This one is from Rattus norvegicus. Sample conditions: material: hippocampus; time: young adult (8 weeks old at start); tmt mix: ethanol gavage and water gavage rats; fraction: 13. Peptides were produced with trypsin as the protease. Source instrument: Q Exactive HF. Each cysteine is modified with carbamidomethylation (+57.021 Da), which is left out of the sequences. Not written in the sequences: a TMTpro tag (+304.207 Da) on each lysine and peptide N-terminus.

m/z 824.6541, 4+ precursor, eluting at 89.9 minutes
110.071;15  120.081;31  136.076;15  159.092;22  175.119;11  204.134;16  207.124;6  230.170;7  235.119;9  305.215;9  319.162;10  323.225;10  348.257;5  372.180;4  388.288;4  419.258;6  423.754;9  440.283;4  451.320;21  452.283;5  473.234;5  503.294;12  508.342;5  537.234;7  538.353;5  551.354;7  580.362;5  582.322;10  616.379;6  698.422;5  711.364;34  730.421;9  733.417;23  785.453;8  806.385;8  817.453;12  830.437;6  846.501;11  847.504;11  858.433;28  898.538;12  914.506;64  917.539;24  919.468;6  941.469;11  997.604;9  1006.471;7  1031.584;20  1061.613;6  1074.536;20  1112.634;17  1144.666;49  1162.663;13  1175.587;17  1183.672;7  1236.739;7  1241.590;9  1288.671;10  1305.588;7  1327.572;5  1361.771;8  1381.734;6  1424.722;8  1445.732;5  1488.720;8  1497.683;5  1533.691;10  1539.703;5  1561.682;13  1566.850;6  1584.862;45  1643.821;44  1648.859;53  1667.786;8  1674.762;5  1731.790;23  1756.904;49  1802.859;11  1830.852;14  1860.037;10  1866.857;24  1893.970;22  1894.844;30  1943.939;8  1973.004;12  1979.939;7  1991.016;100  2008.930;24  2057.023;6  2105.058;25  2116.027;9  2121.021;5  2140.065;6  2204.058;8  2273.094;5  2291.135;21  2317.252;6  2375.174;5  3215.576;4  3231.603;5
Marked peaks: none
Top candidate: no confident match